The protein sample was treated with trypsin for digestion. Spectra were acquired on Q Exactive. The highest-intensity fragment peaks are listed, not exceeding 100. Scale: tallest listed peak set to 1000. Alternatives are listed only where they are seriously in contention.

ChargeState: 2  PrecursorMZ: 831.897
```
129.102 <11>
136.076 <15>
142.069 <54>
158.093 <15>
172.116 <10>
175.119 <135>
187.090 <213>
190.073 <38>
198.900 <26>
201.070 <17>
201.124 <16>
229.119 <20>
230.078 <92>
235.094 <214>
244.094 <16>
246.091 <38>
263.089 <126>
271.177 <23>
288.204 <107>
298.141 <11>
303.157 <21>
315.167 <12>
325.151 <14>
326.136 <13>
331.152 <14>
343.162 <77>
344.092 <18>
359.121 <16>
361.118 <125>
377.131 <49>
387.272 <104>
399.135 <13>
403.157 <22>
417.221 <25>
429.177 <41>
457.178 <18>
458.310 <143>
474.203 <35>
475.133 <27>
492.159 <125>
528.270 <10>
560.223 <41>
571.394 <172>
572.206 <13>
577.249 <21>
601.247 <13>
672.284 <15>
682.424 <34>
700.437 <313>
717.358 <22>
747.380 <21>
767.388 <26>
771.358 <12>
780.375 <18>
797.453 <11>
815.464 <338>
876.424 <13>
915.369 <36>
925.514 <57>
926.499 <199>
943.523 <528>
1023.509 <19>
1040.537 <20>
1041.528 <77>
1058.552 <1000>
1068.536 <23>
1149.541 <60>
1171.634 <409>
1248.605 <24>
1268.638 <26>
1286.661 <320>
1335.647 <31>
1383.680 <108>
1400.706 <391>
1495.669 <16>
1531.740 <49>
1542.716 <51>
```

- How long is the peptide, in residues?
  Its length is 14 residues.

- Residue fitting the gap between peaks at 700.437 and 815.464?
  A residue mass of 115.027, that of aspartate (D), matches the observed gap of 115.027.

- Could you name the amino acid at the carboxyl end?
  Arginine [R].

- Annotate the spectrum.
  175.119 = y1; 288.204 = y2; 387.272 = y3; 458.310 = y4; 571.394 = y5; 700.437 = y6; 815.464 = y7; 943.523 = y8; 1058.552 = y9; 1171.634 = y10; 1286.661 = y11; 1400.706 = y12; 1531.740 = y13; 263.089 = b2; 377.131 = b3; 492.159 = b4; 158.093 = y1-NH3; 271.177 = y2-NH3; 682.424 = y6-H2O; 797.453 = y7-H2O; 925.514 = y8-H2O; 926.499 = y8-NH3; 1040.537 = y9-H2O; 1041.528 = y9-NH3; 1383.680 = y12-NH3; 359.121 = b3-H2O; 475.133 = b4-NH3; 235.094 = a2; 201.124 = int(DL-CO); 229.119 = int(DL); 230.078 = int(ND); 244.094 = int(DQ); 246.091 = int(MN); 343.162 = int(NDL); 361.118 = int(MND); 474.203 = int(MNDL)

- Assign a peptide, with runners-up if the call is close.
  MMNDLDQDELAVIR, 0.99

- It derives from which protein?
  Small ribosomal subunit protein uS13 (rpsM, A0A0B7H2R0, Treponema phagedenis), residues 43 to 56.